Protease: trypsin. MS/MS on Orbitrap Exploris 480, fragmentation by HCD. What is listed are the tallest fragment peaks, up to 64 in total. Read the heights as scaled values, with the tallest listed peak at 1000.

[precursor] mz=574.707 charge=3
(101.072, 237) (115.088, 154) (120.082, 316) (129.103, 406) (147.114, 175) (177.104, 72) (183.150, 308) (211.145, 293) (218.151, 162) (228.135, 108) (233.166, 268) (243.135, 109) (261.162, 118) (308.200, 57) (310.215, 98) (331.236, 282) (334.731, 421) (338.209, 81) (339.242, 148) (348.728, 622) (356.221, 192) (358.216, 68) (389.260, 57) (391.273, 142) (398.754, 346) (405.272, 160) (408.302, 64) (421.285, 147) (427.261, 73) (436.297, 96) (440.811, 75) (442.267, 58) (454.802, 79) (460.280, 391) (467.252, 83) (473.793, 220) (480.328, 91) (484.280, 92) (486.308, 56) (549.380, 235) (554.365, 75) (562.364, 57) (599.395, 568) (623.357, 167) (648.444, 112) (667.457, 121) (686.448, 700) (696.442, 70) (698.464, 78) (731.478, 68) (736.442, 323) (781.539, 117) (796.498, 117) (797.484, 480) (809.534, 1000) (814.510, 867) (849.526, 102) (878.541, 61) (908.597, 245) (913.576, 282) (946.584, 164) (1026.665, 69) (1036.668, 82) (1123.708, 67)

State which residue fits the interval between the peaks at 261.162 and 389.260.
The peaks are 128.098 apart, matching lysine (K) with residue mass 128.095.

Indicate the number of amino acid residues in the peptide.
Residue count: 15.

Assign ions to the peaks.
y1 (147.114); y2 (218.151); y3 (331.236); y4 (460.280); y6 (686.448); y7 (814.510); y8 (913.576); y9 (1026.665); y10 (1123.708); y10^2+ (562.364); y13^2+ (731.478); b2 (261.162); b3 (389.260); b4 (486.308); b5 (599.395); b6 (696.442); b6^2+ (348.728); b7 (809.534); b7^2+ (405.272); b8 (908.597); b8^2+ (454.802); b9 (1036.668); y1-18 (129.103); y4-18 (442.267); y7-18 (796.498); y7-17 (797.484); y7-18^2+ (398.754); a2 (233.166); a7 (781.539); int PL-28 (183.150); int PL (211.145); int VQ (228.135); int LE (243.135); int PLP (308.200); int PLV (310.215); int LLE-18 (338.209); int IKP (339.242); int LLE (356.221); int PLPL (421.285); int LELA (427.261); int KPLP (436.297); int QLLE (484.280); imm(Q) (101.072); imm(F) (120.082)

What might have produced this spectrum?
FIKPLPLVQLLELAK (prob. 99%)

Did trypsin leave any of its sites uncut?
Count: 0.